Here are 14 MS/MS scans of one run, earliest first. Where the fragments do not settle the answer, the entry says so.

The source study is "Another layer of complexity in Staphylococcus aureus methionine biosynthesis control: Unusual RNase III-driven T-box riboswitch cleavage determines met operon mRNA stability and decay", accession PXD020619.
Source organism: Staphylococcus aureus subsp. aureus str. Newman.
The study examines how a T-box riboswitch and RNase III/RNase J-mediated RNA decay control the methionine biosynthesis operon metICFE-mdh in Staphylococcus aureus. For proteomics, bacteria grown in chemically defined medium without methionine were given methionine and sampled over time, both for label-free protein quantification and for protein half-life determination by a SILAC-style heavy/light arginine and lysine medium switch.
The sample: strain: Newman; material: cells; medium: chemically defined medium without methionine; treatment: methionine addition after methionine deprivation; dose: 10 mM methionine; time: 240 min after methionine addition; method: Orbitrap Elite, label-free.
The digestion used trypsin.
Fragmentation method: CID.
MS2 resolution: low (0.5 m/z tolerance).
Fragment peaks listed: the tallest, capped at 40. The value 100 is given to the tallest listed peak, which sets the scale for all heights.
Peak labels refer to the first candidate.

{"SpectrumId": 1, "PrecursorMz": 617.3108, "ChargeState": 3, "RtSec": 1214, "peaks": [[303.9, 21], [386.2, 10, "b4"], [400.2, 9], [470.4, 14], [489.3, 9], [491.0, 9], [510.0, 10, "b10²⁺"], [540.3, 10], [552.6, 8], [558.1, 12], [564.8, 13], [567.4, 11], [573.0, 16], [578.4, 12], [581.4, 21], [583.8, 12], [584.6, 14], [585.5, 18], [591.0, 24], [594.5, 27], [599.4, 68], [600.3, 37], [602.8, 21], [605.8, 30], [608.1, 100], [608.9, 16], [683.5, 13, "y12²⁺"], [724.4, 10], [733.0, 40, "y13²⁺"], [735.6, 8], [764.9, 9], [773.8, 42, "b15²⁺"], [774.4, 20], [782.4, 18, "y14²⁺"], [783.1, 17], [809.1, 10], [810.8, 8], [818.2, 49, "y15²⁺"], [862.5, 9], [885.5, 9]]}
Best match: (cam)-ASAVVGTHTHIQTADER (0.35)

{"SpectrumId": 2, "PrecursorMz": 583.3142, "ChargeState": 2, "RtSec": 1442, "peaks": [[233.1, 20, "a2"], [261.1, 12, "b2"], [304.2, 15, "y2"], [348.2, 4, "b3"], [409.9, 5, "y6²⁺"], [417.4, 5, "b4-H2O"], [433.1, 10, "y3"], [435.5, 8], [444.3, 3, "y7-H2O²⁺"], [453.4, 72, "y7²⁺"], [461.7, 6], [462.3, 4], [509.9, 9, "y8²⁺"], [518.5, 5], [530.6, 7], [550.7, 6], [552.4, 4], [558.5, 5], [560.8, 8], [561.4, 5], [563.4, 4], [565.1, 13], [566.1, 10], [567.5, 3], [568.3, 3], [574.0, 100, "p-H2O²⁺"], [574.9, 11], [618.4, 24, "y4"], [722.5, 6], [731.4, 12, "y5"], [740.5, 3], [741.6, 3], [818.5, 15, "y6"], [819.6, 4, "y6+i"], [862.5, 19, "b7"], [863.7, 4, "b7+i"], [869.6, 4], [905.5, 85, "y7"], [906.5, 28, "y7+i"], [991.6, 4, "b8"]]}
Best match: FISSIK(cam)EER (0.70)

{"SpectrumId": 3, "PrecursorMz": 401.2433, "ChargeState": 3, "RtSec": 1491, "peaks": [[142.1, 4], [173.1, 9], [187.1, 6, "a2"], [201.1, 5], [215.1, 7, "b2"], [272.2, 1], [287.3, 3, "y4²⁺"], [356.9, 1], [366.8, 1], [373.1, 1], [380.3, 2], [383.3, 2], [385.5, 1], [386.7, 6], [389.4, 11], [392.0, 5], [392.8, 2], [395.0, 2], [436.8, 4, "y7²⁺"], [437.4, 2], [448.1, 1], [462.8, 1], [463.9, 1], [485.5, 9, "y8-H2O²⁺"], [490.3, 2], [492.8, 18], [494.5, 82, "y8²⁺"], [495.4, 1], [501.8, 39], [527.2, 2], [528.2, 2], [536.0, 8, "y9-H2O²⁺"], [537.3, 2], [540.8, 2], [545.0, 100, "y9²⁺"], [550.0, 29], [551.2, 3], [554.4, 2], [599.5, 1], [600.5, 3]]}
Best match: ITDAIDK(cam)LKK (0.40); or ITDAIDKLK(cam)K (0.25)

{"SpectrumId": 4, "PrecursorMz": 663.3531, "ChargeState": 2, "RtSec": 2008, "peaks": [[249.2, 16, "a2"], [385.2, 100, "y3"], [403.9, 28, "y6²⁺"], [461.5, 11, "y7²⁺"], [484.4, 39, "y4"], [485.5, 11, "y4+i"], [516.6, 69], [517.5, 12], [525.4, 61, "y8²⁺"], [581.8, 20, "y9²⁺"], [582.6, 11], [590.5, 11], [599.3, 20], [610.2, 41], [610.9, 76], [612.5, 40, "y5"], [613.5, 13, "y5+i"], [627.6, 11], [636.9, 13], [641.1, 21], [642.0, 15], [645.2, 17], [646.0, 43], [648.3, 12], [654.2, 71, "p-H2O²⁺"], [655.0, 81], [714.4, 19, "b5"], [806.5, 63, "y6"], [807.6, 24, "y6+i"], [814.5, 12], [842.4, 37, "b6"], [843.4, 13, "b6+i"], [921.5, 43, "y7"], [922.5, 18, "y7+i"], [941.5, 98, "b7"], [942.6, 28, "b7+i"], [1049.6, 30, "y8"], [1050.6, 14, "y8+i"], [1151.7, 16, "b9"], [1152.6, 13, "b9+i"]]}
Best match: YLQDH(cam)QVPIR (0.90)
Intensity explained: 64%
Residues whose order the peaks leave open: P8-I9

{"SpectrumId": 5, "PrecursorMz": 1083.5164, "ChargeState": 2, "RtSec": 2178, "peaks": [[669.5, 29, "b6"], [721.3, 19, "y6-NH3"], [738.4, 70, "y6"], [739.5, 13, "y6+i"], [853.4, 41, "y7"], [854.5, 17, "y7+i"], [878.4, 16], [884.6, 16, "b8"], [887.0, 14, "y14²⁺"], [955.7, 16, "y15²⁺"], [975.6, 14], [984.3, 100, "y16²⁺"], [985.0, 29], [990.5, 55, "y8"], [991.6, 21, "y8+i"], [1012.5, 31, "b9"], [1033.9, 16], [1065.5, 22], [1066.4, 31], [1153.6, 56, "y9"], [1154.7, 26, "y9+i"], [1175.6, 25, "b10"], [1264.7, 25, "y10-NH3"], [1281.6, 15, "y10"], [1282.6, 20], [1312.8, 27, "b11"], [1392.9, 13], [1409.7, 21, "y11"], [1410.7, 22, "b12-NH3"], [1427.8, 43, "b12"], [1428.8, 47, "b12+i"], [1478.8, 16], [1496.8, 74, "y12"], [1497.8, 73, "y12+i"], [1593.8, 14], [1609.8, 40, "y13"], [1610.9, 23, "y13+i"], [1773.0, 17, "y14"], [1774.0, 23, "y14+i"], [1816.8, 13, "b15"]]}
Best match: VVGHYISQQYHDQFNSSR as its M+1 isotope (0.99)
Intensity explained: 84%
Residues whose order the peaks leave open: Q13-N15, S16-R18

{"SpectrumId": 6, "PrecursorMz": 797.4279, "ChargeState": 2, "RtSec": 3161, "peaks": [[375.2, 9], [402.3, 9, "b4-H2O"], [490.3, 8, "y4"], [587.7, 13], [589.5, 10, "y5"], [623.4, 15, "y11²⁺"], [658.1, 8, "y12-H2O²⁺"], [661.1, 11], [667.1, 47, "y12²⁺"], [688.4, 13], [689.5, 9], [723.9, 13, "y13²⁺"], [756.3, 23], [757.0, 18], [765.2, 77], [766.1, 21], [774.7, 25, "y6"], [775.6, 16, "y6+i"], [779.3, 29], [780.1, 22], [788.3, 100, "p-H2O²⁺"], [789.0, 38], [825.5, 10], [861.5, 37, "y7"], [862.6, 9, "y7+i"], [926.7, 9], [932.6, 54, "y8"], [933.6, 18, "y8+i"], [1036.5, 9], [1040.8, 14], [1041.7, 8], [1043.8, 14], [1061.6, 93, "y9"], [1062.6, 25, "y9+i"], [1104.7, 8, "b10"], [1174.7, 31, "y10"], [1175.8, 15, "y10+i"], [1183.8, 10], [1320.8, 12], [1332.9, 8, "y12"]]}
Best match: FNSAIEASK(cam)VELTK (0.75)

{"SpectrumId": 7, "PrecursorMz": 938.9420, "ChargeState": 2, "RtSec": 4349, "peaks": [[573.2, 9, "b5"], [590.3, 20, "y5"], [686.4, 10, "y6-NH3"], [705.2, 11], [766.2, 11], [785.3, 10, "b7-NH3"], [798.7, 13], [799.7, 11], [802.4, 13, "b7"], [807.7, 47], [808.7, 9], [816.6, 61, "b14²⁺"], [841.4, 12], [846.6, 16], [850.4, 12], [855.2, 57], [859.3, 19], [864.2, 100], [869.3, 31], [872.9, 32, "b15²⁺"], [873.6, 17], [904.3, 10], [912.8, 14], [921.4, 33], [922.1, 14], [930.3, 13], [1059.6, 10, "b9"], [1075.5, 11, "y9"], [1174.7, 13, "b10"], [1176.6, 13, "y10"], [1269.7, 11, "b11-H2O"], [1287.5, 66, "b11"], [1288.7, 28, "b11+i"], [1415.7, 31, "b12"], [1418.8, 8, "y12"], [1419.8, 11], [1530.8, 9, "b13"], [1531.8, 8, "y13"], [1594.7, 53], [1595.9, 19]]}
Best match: TEDINQTKQ(deam)DIQDTLN (0.98)
Intensity explained: 41%
Residues whose order the peaks leave open: T1-D3, K8-Q9

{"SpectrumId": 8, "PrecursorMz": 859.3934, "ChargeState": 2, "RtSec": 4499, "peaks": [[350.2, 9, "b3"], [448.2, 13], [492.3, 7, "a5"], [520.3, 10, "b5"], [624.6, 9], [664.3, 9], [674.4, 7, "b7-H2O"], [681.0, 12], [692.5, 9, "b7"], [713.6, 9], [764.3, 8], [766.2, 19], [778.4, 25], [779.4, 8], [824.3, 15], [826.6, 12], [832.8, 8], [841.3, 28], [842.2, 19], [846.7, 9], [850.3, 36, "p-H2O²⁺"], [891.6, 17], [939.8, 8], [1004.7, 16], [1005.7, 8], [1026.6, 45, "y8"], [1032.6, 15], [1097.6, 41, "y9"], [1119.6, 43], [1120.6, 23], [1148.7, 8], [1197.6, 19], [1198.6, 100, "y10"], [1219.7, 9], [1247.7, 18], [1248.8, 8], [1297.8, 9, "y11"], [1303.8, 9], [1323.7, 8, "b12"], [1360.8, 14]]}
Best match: YADAVTAC(cam)DN(deam)IQTFK (0.60); or YADAVTAC(cam)DNIQ(deam)TFK (0.30)

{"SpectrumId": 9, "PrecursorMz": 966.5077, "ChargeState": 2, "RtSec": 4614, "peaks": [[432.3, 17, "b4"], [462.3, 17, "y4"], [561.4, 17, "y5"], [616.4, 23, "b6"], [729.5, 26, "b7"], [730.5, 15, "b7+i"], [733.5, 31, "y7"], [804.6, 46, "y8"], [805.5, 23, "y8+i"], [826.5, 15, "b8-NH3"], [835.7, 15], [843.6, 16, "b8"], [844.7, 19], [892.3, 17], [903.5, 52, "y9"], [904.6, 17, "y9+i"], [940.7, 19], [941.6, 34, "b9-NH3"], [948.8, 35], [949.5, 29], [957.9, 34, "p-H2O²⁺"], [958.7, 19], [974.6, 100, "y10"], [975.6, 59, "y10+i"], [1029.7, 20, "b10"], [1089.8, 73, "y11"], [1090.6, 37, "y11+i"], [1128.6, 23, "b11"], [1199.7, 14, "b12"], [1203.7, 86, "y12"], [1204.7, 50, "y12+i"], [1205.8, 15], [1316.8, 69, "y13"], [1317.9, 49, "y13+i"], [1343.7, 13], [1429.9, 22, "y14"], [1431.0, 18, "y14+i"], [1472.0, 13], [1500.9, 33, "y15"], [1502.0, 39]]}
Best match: KSTDALLNN(deam)AVATAVETGR (0.95)
Intensity explained: 82%
Residues whose order the peaks leave open: K1-D4, T13-A14, E16-R19

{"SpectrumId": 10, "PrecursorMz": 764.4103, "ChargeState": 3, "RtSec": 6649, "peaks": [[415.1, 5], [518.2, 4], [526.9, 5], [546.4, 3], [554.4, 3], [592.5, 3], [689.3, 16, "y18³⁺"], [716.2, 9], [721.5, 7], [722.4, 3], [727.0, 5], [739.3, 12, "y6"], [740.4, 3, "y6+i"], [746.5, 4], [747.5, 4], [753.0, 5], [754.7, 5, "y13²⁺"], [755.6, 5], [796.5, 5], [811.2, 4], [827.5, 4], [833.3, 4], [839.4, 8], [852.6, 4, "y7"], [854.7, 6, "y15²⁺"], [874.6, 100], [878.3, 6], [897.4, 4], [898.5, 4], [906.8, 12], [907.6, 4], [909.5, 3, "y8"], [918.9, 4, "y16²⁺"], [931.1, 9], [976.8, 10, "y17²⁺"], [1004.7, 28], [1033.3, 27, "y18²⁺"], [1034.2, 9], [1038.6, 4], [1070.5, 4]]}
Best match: ILLDESIH(cam)GVFTGLDAQHLR (0.65)

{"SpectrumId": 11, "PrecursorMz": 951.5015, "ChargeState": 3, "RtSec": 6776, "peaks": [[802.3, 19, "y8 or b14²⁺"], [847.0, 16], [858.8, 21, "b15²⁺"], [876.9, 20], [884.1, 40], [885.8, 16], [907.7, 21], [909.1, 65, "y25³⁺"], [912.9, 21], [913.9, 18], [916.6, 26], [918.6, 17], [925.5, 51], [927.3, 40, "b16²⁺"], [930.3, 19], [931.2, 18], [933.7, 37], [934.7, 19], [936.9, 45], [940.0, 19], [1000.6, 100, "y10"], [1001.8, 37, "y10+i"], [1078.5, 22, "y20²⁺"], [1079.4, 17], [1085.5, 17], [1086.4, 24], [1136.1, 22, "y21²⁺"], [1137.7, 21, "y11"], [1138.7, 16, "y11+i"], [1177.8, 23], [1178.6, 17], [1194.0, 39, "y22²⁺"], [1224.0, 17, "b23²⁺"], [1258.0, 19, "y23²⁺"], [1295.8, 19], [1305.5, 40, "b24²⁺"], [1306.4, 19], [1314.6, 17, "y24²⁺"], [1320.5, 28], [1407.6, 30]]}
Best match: (cam)-APLKDDSYISLIDNLHPTPALGGYPK (0.30); or APLK(cam)DDSYISLIDNLHPTPALGGYPK (0.05)

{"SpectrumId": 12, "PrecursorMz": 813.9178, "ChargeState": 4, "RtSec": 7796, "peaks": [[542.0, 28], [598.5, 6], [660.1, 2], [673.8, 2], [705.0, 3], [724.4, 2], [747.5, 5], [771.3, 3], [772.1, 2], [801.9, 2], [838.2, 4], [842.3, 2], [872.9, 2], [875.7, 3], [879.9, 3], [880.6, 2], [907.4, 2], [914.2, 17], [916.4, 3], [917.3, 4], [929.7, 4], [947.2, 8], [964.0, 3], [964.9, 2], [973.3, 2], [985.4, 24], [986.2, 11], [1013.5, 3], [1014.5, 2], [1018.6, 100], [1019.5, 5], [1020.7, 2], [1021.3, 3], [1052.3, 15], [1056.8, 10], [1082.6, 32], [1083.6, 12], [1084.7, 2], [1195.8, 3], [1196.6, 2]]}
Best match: no confident match

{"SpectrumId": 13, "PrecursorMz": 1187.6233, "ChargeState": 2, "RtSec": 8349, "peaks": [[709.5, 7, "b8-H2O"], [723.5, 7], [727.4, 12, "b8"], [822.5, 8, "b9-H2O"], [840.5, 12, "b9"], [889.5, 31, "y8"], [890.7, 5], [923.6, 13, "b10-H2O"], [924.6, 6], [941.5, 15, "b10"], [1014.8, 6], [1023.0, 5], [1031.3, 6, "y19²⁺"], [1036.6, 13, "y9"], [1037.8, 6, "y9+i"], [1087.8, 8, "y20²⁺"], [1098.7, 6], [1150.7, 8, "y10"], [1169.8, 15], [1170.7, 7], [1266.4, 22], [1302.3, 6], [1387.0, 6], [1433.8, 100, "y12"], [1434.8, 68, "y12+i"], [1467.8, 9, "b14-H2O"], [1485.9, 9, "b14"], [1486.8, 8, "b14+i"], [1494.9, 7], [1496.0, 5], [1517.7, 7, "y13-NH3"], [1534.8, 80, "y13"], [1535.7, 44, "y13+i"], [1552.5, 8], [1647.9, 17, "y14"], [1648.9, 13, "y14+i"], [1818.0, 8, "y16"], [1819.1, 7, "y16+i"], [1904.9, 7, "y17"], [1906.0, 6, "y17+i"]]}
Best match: EAIGVSGLITPWNFPTN(deam)QTSLK (0.55); or EAIGVSGLITPWNFPTNQ(deam)TSLK (0.25)

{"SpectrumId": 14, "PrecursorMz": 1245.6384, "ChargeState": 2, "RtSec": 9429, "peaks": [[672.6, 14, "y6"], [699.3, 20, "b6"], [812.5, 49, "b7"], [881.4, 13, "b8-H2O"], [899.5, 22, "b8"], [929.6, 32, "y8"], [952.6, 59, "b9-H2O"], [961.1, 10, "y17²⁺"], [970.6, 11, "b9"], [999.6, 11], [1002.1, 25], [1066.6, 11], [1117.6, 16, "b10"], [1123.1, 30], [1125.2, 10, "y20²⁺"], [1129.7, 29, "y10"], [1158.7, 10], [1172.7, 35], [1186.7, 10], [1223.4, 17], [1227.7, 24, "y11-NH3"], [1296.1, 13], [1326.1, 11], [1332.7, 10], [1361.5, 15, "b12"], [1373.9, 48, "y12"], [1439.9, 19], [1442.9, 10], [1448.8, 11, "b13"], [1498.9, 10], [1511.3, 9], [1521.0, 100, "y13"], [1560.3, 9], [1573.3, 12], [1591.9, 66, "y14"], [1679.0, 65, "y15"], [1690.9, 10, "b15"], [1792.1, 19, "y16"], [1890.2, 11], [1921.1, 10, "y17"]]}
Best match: (cam)-IAVNDELSAFEDSIEQAIELVK (0.65)